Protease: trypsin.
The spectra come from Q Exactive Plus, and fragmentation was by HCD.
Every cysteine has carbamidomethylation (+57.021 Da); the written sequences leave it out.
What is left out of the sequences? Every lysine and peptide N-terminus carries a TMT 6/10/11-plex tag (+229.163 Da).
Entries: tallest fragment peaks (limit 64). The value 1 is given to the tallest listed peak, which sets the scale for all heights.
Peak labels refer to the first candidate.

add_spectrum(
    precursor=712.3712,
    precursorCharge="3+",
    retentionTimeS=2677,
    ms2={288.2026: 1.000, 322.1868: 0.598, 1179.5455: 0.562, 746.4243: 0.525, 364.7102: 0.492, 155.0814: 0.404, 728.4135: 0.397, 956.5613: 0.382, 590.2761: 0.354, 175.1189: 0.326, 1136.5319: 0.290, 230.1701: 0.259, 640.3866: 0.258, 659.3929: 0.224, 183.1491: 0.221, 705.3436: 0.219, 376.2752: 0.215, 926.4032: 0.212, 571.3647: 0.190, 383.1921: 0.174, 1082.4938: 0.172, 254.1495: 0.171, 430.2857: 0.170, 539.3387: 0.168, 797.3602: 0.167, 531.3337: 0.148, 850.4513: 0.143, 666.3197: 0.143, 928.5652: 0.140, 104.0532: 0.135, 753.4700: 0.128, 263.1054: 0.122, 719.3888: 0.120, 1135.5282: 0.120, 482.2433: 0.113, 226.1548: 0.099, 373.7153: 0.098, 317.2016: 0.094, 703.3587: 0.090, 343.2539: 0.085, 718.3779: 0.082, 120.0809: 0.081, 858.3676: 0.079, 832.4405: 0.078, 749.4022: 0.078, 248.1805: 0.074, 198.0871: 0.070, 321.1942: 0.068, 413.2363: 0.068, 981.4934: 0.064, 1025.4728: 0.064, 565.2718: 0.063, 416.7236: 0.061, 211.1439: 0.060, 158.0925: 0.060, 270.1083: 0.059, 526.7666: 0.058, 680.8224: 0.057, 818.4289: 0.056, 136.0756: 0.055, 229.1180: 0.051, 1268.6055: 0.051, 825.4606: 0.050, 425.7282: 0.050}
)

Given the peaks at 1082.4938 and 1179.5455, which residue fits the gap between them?
The step is 97.0517; proline (P) has residue mass 97.0528 and matches it.

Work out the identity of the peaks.
imm M = 104.05 | imm F = 120.08 | int(PG) = 155.08 | y(1)-NH3 = 158.09 | y(1) = 175.12 | int(PI-CO) = 183.15 | int(PI) = 211.14 | int(VE) = 229.12 | intact tag = 230.17 | int(PGV) = 254.15 | b(1) = 317.20 | y(2) = 322.19 | int(PGVE) = 383.19 | b(2) = 430.29 | b(3) = 531.33 | y(4) = 565.27 | y(10)^2 = 590.28 | b(4) = 659.39 | y(5) = 666.32 | b(5)-H2O = 728.41 | b(5) = 746.42 | y(6) = 797.36 | b(6)-H2O = 825.46 | y(7) = 926.40 | a(7) = 928.57 | b(7) = 956.56 | y(8) = 1025.47 | y(9) = 1082.49 | y(10) = 1179.55

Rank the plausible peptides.
SITQSPIPGVEMTQDFR
Probability correct: 0.99